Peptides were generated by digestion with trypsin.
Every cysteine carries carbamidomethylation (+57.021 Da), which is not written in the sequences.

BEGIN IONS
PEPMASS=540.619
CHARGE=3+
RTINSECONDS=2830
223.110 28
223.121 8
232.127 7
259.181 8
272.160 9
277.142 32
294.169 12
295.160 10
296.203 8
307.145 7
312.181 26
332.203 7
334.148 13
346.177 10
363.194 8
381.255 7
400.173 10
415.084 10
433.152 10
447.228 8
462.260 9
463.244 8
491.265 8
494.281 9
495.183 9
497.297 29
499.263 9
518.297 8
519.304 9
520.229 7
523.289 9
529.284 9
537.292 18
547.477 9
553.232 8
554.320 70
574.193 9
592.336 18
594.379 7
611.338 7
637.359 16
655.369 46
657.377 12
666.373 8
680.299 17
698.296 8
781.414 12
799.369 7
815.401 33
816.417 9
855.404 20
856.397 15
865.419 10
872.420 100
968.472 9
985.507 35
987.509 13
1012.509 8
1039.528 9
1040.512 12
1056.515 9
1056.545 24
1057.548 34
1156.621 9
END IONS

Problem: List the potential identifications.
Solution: SYLTVAIGCTGGKHR 99%

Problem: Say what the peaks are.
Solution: y2 at 312.181; y4 at 497.297; y5 at 554.320; y6 at 655.369; y7 at 815.401; y8 at 872.420; y9 at 985.507; y10 at 1056.545; y2-H2O at 294.169; y5-NH3 at 537.292; y6-H2O at 637.359; y9-NH3 at 968.472; b3-H2O at 346.177; b4-H2O at 447.228; a2 at 223.110

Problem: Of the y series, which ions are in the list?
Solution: y2, y4, y5, y6, y7, y8, y9 and y10.

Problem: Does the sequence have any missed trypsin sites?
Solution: Number missed: 1, directly after K13.